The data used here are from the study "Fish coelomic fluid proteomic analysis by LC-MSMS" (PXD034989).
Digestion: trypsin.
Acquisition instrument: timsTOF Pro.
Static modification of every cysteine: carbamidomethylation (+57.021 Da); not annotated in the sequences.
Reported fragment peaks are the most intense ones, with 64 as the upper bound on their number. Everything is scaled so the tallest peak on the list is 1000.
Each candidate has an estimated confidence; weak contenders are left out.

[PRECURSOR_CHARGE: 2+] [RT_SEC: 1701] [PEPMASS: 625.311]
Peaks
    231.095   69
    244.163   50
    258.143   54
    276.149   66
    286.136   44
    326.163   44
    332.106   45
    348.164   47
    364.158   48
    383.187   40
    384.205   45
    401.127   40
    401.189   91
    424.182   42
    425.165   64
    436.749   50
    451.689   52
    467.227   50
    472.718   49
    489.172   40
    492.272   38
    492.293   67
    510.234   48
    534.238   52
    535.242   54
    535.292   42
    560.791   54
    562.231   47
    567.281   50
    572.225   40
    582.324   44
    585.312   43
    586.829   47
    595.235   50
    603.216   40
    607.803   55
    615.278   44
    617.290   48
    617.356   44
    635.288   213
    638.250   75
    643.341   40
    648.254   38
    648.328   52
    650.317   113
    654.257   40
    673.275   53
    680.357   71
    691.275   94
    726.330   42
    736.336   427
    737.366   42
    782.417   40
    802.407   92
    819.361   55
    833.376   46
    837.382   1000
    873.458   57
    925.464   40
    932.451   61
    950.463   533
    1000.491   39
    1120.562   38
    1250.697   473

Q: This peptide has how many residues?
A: Its length is 11 residues.

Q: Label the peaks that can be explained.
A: 231.095: int TE; 258.143: y(2)-H2O; 467.227: y(8)-NH3 2+; 534.238: y(4); 560.791: y(10) 2+; 635.288: y(5); 736.336: y(6); 819.361: y(7)-H2O; 837.382: y(7); 932.451: y(8)-H2O; 950.463: y(8); 1120.562: y(10)

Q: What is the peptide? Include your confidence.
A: EGILTTTEEEK, very strong

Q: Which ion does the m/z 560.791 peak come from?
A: m/z 560.791 is identified as y(10) 2+, representing the last 10 residues (GILTTTEEEK), charge 2+.

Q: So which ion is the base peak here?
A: m/z 837.382, ion y(7), the last 7 residues (TTTEEEK), charge 1+.

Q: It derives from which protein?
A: Ig-like domain-containing protein (A0A8C7VBR5, Oncorhynchus mykiss), residues 54 to 64 (shared; other genes: 1).